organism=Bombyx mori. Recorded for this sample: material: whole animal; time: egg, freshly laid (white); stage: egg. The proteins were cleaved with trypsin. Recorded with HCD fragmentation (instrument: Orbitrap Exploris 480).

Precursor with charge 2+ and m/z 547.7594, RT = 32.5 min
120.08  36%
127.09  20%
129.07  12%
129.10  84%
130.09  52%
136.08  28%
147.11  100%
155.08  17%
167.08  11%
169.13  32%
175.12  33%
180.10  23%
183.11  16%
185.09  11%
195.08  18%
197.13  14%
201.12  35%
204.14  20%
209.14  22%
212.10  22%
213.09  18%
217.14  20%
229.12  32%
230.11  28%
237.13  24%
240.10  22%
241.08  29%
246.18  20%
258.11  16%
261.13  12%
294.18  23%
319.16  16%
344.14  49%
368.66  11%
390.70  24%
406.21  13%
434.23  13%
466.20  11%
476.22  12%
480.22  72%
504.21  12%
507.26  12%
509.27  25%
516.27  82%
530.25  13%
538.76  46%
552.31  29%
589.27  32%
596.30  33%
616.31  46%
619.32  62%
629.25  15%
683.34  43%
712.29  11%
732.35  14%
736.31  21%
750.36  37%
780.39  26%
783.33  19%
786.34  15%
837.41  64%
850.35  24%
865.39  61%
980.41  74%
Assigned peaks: 147.11 = y1+ +K, 294.18 = y2+ +F, 509.27 = y5+ +GSA, 596.30 = y6+ +S, 683.34 = y7+ +S, 780.39 = y8+ +P, 390.70 = y8++, 837.41 = y9+ +G, 258.11 = b2+ +QE, 129.10 = y1-H2O+, 130.09 = y1-NH3+, 240.10 = b2-H2O+, 241.08 = b2-NH3+, 712.29 = b8-H2O+, 783.33 = b9-H2O+, 230.11 = a2+, 538.76 = precursor-H2O++, 120.08 = imm. F
First choice: QEGPSSGSAFK 0.99
Precursor error: +0.2 ppm
Bonds covered: 7 of 10
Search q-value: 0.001
Neutral mass: 1093.504 Da
Cleavage: one end was not made by the enzyme